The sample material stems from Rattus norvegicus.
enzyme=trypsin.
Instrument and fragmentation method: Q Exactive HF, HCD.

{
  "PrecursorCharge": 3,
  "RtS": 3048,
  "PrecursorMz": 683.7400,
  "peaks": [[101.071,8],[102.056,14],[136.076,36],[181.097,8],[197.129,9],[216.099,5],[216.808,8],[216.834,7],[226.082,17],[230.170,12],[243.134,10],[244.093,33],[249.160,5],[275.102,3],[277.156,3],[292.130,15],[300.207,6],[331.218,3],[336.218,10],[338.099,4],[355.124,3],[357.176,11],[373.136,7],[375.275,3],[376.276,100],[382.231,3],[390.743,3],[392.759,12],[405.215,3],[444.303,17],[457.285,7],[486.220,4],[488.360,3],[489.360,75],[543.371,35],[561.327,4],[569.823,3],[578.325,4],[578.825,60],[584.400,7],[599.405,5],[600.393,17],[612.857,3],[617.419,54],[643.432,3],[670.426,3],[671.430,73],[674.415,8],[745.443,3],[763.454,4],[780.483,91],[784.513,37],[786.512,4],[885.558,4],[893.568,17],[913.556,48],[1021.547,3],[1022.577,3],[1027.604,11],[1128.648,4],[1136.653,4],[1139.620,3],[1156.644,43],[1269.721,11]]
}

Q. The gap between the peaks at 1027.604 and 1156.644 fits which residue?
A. The peaks are 129.040 apart, matching glutamate (E) with residue mass 129.043.

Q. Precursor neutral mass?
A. Computed: 2048.198 Da. Method: (m/z − 1.00728) × 3.

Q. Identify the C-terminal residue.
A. Lysine [K].

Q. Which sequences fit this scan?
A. (tmt)-TIVQLENEIYQIK(tmt), probability 99%

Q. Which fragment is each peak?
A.
376.28 y(1)
489.36 y(2)
617.42 y(3)
780.48 y(4)
390.74 y(4) 2+
893.57 y(5)
1136.65 y(7)
331.22 b(1)
444.30 b(2)
543.37 b(3)
671.43 b(4)
784.51 b(5)
913.56 b(6)
1027.60 b(7)
1156.64 b(8)
1269.72 b(9)
599.41 y(3)-H2O
600.39 y(3)-NH3
763.45 y(4)-NH3
382.23 y(4)-NH3 2+
1139.62 b(8)-NH3
643.43 a(4)
885.56 a(6)
1128.65 a(8)
216.10 int(EN-CO)
226.08 int(EN-H2O)
243.13 int(LE)
244.09 int(EN)
249.16 int(IY-CO)
277.16 int(IY)
292.13 int(YQ)
355.12 int(ENE-H2O)
357.18 int(LEN)
373.14 int(ENE)
405.22 int(IYQ)
486.22 int(LENE)
101.07 Q immonium
102.06 E immonium
136.08 Y immonium
230.17 intact tag

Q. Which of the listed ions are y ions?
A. y1, y2, y3, y4, y5 and y7.

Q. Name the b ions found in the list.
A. b1, b2, b3, b4, b5, b6, b7, b8 and b9.

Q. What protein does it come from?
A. Pre-mRNA-splicing factor SPF27 (Bcas2, F7F5E6), residues 198 to 210; number of other genes with the same peptide: 1.

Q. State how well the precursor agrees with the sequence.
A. Calculated m/z 683.7381 implies an error of +2.8 ppm.